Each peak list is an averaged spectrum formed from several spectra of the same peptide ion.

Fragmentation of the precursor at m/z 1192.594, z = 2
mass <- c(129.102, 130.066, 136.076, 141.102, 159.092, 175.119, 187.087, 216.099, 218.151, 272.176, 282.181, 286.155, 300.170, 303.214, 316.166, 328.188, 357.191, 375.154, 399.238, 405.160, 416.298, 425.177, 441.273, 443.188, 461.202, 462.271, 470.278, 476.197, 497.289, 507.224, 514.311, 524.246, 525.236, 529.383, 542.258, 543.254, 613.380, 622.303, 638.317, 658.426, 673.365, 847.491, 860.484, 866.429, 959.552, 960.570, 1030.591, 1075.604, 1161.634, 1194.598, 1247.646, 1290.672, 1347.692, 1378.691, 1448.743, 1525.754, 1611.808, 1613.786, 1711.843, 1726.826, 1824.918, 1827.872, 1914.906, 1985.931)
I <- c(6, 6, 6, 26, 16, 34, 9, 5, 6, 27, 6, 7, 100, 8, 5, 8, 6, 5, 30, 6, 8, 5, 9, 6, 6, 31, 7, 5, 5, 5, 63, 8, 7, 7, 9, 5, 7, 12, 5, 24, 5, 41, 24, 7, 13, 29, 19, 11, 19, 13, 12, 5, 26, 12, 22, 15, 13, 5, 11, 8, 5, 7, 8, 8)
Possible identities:
* LWVASTDYTGEMAVSDEILKR (99%)
PTMs: none | Chemical formula: C105H166N26O35S | Theoretical neutral mass: 2383.1730 Da | Share of listed intensity explained: 49% | Cleavages seen: 17 of 20 | Protein match: Isoleucine--tRNA ligase (ileS, P00956) | Taxon: Escherichia coli
Peak annotations: {"175.119": "y1", "303.214": "y2", "416.298": "y3", "529.383": "y4", "658.426": "y5", "860.484": "y7", "959.552": "y8", "1030.591": "y9", "1161.634": "y10", "1290.672": "y11", "1347.692": "y12", "1448.743": "y13", "1611.808": "y14", "1827.872": "y16", "1914.906": "y17", "300.170": "b2", "399.238": "b3", "470.278": "b4", "272.176": "a2", "286.155": "WV internal", "357.191": "WVA internal", "375.154": "ASTD internal", "136.076": "imm(Y)", "159.092": "imm(W)"}

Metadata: Origin (species): Escherichia coli. Fragmentation technique: HCD.